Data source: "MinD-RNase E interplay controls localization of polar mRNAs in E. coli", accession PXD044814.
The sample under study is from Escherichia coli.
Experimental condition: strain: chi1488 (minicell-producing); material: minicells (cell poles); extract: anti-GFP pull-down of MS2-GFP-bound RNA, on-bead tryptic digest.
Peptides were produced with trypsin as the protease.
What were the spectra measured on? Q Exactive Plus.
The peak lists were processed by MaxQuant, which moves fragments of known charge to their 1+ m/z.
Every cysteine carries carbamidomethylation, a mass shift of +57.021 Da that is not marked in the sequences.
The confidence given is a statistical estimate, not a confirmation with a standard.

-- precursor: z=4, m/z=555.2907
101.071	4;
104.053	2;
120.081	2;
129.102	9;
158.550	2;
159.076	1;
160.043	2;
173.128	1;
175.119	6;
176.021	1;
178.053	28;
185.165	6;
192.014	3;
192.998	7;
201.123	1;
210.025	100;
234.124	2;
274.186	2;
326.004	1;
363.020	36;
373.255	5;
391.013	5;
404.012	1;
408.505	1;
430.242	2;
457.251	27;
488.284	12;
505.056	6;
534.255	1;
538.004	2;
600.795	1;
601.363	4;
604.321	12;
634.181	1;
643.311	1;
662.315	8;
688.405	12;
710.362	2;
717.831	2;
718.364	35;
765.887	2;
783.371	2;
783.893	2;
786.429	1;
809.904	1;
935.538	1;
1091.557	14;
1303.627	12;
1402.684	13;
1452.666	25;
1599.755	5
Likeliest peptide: KMAGQMGNERVTVQSLDVVR
Confidence: good, 90%
Molecular formula: C91H160N30O30S2
Error: -1.0 ppm
Bond coverage: 9 of 19
Protein match: Large ribosomal subunit protein uL3 (rplC, P60440)
Protein's organism: Escherichia coli
Explained peaks:
| m/z | ion |
|---|---|
| 101.071 | Q immonium |
| 104.053 | M immonium |
| 175.119 | y1 |
| 274.186 | y2 |
| 373.255 | y3 |
| 488.284 | y4 |
| 601.363 | y5 |
| 643.311 | b12-H2O^2+ |
| 688.405 | y6 |
| 765.887 | b14^2+ |
| 786.429 | y14^2+ |
| 1303.627 | b12 |
| 1402.684 | b13 |
| 1599.755 | b15-H2O |